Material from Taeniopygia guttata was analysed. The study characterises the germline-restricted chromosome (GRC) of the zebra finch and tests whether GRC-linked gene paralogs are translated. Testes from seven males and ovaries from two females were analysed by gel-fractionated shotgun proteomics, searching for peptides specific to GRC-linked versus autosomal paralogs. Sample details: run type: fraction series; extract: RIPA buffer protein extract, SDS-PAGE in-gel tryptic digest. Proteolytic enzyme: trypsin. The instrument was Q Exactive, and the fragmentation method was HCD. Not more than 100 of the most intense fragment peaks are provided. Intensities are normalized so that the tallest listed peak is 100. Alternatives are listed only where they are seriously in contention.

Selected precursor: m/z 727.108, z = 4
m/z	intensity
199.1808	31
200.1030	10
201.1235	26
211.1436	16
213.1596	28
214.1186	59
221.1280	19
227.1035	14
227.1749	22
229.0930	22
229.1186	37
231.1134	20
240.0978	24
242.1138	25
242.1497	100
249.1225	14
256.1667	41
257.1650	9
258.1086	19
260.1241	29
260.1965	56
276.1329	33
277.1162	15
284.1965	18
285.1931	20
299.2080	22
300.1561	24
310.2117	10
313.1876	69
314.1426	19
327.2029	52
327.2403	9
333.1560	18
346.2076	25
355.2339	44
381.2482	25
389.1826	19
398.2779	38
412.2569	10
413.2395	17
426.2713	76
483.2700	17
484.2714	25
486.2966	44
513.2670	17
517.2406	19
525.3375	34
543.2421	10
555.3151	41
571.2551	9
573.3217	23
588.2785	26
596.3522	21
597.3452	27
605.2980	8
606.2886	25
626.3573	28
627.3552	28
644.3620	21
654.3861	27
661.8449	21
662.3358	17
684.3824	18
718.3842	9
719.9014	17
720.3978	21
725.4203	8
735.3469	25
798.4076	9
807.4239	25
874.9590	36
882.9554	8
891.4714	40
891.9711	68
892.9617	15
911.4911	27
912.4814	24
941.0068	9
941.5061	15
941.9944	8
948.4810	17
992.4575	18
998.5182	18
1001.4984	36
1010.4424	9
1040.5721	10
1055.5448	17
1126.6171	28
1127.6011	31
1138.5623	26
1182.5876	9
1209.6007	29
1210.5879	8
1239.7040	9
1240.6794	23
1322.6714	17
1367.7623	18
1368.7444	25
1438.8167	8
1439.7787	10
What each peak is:
| m/z | ion |
|---|---|
| 260.1965 | y2 +IK |
| 486.2966 | y4 +PE |
| 573.3217 | y5 +S |
| 644.3620 | y6 +A |
| 807.4239 | y7 +Y |
| 1001.4984 | y9 +GH |
| 1138.5623 | y10 +H |
| 1209.6007 | y11 +A |
| 605.2980 | y11++ |
| 1322.6714 | y12 +L |
| 661.8449 | y12++ |
| 718.3842 | y13++ +L |
| 874.9590 | y16++ +GQQ |
| 948.4810 | y17++ +F |
| 662.3358 | y23++++ |
| 260.1241 | b3 +TGT |
| 606.2886 | b6 +FQA |
| 1010.4424 | b9 +FEQ |
| 1210.5879 | b22++ |
| 555.3151 | y5-H2O |
| 626.3573 | y6-H2O |
| 242.1138 | b3-H2O |
| 389.1826 | b4-H2O |
| 517.2406 | b5-H2O |
| 588.2785 | b6-H2O |
| 735.3469 | b7-H2O |
| 992.4575 | b9-H2O |
| 314.1426 | int(GQQ) |
| 333.1560 | int(QFG) |
| 355.2339 | int(QLL) |
Suggested sequence: TGTFQAFEQFGQQLLAHGHYASPEIK 90%
Elemental formula: C133H193N35O39; Share of listed intensity explained: 30%; Bond coverage: 14 of 25; Source protein: Spectrin alpha chain, non-erythrocytic 1 (SPTAN1, A0A674G7G4); Protein positions: 1391-1416; Protein's organism: Taeniopygia guttata
Apparently also in the isolation window: VAAALVEAANNVDDLAGALSKLSDLHAQK (4+, m/z 726.89): b3 242.1497, b4 313.1876, y3 346.2076, b5 426.2713, y4 483.2700, b6 525.3375, y5 596.3522, b7 654.3861, b8 725.4203, y7 798.4076, y8 911.4911, y10 1126.6171, y11 1239.7040, y13 1367.7623